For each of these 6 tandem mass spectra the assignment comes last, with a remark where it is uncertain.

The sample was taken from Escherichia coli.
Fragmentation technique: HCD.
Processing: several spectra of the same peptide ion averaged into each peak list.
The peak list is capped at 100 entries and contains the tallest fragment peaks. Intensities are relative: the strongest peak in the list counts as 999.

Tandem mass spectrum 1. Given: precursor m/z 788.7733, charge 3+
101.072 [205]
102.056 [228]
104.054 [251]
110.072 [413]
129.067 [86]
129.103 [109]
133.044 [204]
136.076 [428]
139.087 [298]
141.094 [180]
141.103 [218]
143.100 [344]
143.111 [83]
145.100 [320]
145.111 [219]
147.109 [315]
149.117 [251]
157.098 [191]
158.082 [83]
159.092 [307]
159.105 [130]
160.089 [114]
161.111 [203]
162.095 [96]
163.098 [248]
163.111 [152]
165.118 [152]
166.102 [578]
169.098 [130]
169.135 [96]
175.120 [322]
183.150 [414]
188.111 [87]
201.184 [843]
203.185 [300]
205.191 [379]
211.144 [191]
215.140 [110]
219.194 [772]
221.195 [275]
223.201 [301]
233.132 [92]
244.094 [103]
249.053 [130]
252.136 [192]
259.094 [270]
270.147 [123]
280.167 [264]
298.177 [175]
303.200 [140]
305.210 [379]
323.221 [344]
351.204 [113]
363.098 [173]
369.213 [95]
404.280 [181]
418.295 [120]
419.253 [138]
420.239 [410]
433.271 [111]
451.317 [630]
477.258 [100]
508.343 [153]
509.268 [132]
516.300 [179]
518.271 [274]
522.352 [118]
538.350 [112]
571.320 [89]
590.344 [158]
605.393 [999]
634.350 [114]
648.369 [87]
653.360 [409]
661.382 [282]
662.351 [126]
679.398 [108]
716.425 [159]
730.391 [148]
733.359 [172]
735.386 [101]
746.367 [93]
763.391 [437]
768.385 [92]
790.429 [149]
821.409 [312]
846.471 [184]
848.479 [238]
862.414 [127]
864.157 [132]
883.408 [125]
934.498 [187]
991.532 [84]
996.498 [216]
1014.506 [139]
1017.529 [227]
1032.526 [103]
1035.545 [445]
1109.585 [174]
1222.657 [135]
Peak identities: 451.32 is y_1+ +K[iTRAQ8plex], 508.34 is y_2+ +G, 605.39 is y_3+ +P, 303.20 is y_3++, 848.48 is y_5+ +N[Deamidated]Q, 420.24 is b_1+ +[iTRAQ8plex]-N[Deamidated], 477.26 is b_2+ +G, 590.34 is b_3+ +L, 661.38 is b_4+ +A, 821.41 is b_5+ +C[Carbamidomethyl], 934.50 is b_6+ +I, 1035.55 is b_7+ +T, 716.43 is y_4-NH3+, 1017.53 is b_7-H2O+, 101.07 is imm Q, 133.04 is imm C(cam), 305.21 is cleaved tag
Shortlist: {"[iTRAQ8plex]-N[Deamidated]GLAC[Carbamidomethyl]ITPISALN[Deamidated]QPGK[iTRAQ8plex]": "99%"}

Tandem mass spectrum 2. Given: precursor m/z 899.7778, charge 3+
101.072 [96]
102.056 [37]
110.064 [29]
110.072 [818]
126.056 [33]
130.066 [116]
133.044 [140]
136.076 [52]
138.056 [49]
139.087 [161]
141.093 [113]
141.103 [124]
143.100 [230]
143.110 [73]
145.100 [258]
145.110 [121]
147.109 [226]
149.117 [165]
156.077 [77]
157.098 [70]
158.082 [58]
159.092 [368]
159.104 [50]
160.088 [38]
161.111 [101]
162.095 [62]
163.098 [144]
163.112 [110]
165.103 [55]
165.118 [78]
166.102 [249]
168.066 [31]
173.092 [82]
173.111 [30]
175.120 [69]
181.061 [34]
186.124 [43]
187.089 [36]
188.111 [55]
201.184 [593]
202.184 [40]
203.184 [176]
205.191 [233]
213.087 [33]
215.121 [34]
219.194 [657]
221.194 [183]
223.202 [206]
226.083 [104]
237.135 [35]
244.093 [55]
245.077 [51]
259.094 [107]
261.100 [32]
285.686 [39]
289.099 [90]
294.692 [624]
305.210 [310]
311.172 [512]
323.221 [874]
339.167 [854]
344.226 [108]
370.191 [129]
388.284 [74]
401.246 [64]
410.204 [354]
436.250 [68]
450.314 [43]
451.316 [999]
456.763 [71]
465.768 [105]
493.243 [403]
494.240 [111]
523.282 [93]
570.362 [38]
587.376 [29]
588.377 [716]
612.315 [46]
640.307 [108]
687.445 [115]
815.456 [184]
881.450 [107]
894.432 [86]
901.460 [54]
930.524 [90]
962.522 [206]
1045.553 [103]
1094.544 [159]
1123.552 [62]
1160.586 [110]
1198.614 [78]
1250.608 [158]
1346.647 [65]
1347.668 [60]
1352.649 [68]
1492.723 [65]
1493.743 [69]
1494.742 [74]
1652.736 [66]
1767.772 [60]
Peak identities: 451.32 is y_1+ +K[iTRAQ8plex], 588.38 is y_2+ +H, 294.69 is y_2++, 687.45 is y_3+ +V, 344.23 is y_3++, 401.25 is y_4++ +N, 930.52 is y_5+ +E, 465.77 is y_5++, 1045.55 is y_6+ +D, 523.28 is y_6++, 1160.59 is y_7+ +D, 1346.65 is y_8+ +W, 815.46 is b_5+, 962.52 is b_6+ +F, 1250.61 is b_8+ +C[Carbamidomethyl]Q, 1767.77 is b_12+, 570.36 is y_2-H2O+, 456.76 is y_5-H2O++, 101.07 is imm Q, 102.06 is imm E, 110.07 is imm H, 133.04 is imm C(cam), 159.09 is imm W, 305.21 is cleaved tag, 1347.67 is y_8+ isotope
Shortlist: {"[iTRAQ8plex]-Q[Gln->pyro-Glu]NLATFC[Carbamidomethyl]QTWDDENVHK[iTRAQ8plex]": "99%"}

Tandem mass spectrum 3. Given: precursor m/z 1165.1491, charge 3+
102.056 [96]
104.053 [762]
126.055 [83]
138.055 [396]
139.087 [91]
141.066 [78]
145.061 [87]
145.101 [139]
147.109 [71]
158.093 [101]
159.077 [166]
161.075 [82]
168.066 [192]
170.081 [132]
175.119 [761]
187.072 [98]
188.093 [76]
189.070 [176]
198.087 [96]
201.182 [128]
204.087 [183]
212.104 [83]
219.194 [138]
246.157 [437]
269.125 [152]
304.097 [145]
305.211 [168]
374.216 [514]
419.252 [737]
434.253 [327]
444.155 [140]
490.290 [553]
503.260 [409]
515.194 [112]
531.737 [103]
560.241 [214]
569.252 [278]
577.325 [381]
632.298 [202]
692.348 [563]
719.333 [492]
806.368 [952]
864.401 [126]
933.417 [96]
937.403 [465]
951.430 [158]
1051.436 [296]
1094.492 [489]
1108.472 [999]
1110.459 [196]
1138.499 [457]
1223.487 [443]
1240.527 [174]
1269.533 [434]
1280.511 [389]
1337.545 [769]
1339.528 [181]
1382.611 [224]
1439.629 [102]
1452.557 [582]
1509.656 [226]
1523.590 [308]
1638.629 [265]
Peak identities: 175.12 is y_1+ +R, 246.16 is y_2+ +A, 374.22 is y_3+ +Q, 503.26 is y_4+ +E, 632.30 is y_5+ +E, 719.33 is y_6+ +S, 806.37 is y_7+ +S, 937.40 is y_8+ +M, 1051.44 is y_9+ +N, 1108.47 is y_10+ +G, 1223.49 is y_11+ +N[Deamidated], 1280.51 is y_12+ +G, 1337.55 is y_13+ +G, 1452.56 is y_14+ +N[Deamidated], 1523.59 is y_15+ +A, 1638.63 is y_16+ +D, 419.25 is b_1+ +[iTRAQ8plex]-N, 490.29 is b_2+ +A, 577.33 is b_3+ +S, 692.35 is b_4+ +N[Deamidated], 864.40 is b_6+ +DG, 951.43 is b_7+ +S, 1509.66 is b_13+, 158.09 is y_1-NH3+, 933.42 is b_7-H2O+, 141.07 is internal-AS-H2O, 145.06 is internal-GS, 159.08 is internal-AS, 161.08 is internal-GM-CO, 187.07 is internal-EG, 189.07 is internal-GM, 304.10 is internal-GMD, 102.06 is imm E, 104.05 is imm M, 305.21 is cleaved tag
Shortlist: {"[iTRAQ8plex]-NASN[Deamidated]DGSEGMLGAGTGMDAN[Deamidated]GGN[Deamidated]GNMSSEEQAR": "95%"}

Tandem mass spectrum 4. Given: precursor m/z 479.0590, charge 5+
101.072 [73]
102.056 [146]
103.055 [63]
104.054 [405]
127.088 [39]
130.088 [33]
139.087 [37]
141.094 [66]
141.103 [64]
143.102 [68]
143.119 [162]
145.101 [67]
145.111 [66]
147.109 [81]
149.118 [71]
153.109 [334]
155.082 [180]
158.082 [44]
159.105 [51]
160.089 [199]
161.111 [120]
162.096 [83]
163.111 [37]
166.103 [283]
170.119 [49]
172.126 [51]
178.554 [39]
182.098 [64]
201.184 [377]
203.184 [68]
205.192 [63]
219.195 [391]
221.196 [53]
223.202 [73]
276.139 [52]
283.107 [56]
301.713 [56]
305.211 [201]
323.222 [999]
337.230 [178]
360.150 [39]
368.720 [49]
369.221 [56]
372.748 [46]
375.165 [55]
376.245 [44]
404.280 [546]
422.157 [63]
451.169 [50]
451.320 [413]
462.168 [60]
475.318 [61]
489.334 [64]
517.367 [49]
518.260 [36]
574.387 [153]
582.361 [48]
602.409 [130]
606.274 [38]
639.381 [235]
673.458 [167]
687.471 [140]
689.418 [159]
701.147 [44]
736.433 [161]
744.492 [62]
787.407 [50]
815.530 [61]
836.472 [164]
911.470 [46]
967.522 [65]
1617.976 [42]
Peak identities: 451.32 is y_1+ +K[iTRAQ8plex], 582.36 is y_2+ +M, 639.38 is y_3+ +G, 736.43 is y_4+ +P, 368.72 is y_4++, 404.28 is b_1+ +[iTRAQ8plex]-V, 517.37 is b_2+ +I, 689.42 is b_4+ +N[Deamidated]G, 836.47 is b_5+ +F, 967.52 is b_6+ +M, 451.17 is internal-N[Deamidated]GFM, 101.07 is imm Q, 102.06 is imm E, 104.05 is imm M, 305.21 is cleaved tag
Shortlist: {"[iTRAQ8plex]-VIN[Deamidated]GFMIQGGGFEPGMK[iTRAQ8plex]": "98%"}

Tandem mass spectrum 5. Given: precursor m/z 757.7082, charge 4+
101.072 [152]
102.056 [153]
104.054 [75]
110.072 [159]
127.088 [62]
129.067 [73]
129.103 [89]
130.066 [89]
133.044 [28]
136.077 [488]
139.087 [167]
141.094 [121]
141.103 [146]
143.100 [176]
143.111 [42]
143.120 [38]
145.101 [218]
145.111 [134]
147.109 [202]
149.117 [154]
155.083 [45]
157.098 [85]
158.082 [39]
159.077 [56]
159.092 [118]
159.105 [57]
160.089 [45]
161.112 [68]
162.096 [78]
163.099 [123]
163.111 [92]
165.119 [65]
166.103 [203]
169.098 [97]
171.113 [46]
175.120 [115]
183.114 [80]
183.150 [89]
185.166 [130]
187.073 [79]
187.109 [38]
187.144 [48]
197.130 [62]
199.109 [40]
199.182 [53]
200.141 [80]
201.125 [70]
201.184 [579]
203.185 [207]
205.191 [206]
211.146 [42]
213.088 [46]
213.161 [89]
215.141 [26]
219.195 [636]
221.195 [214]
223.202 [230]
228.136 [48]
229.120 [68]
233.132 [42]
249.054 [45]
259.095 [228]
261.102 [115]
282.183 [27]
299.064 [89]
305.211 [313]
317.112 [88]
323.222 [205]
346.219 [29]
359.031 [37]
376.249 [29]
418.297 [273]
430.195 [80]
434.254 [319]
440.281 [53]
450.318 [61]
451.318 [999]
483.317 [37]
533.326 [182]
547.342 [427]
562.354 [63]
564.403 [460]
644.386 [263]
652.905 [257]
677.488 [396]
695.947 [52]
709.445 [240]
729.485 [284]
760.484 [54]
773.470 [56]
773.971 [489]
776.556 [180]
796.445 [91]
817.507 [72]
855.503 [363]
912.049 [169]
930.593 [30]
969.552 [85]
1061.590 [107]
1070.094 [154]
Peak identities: 451.32 is y_1+ +K[iTRAQ8plex], 564.40 is y_2+ +L, 677.49 is y_3+ +L, 776.56 is y_4+ +V, 418.30 is b_1+ +[iTRAQ8plex]-L, 533.33 is b_2+ +N[Deamidated], 483.32 is b_3++ +K[iTRAQ8plex], 652.91 is b_6++ +EPI, 709.45 is b_7++ +I, 773.97 is b_8++ +E, 855.50 is b_9++ +Y, 912.05 is b_10++ +L, 969.55 is b_11++ +N[Deamidated], 1070.09 is b_13++ +SN, 644.39 is b_6-NH3++, 1061.59 is b_13-NH3++, 317.11 is internal-N[Deamidated]SN, 430.20 is internal-LN[Deamidated]SN, 440.28 is internal-NIVL, 102.06 is imm E, 136.08 is imm Y, 305.21 is cleaved tag
Shortlist: {"[iTRAQ8plex]-LN[Deamidated]K[iTRAQ8plex]EPIIEYLN[Deamidated]SNIVLLK[iTRAQ8plex]": "70%", "[iTRAQ8plex]-LN[Deamidated]K[iTRAQ8plex]EPIIEYLNSN[Deamidated]IVLLK[iTRAQ8plex]": "30%"}
These differ only in where the modification sits.

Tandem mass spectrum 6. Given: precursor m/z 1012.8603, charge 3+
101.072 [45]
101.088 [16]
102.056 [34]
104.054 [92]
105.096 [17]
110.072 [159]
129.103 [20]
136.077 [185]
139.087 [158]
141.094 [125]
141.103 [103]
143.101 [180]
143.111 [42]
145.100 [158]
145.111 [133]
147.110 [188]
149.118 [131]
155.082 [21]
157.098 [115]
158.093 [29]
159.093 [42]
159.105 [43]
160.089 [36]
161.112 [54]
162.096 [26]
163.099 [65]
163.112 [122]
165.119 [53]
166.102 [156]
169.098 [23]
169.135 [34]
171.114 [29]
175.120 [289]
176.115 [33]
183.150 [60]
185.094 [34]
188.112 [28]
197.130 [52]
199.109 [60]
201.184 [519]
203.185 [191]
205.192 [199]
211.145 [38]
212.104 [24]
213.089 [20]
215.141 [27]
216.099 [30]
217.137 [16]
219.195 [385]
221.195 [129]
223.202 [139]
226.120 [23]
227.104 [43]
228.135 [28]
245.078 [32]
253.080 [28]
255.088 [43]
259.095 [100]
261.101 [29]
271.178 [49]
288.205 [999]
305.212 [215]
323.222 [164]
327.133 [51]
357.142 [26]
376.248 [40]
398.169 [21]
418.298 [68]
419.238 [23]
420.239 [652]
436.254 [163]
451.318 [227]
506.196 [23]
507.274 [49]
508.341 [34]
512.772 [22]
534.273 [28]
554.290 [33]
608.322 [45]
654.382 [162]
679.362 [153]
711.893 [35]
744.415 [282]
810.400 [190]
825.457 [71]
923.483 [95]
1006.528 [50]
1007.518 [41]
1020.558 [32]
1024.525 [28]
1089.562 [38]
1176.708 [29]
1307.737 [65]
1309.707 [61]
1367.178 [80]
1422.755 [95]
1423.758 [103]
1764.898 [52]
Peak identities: 175.12 is y_1+ +R, 288.21 is y_2+ +L, 534.27 is y_4+ +MD, 744.42 is y_6+ +PI, 1176.71 is y_7+ +K[iTRAQ8plex], 1307.74 is y_8+ +M, 654.38 is y_8++, 1422.76 is y_9+ +N[Deamidated], 711.89 is y_9++, 420.24 is b_1+ +[iTRAQ8plex]-N[Deamidated], 507.27 is b_2+ +S, 608.32 is b_3+ +T, 679.36 is b_4+ +A, 810.40 is b_5+ +M, 923.48 is b_6+ +L, 1024.53 is b_7+ +T, 158.09 is y_1-NH3+, 271.18 is y_2-NH3+, 1006.53 is b_7-H2O+, 1007.52 is b_7-NH3+, 102.06 is imm E, 104.05 is imm M, 305.21 is cleaved tag, 1423.76 is y_9+ isotope
Shortlist: {"[iTRAQ8plex]-N[Deamidated]STAMLTTFNEVN[Deamidated]MK[iTRAQ8plex]PIMDLR": "90%", "[iTRAQ8plex]-N[Deamidated]STAMLTTFN[Deamidated]EVNMK[iTRAQ8plex]PIMDLR": "5%"}
These differ only in where the modification sits.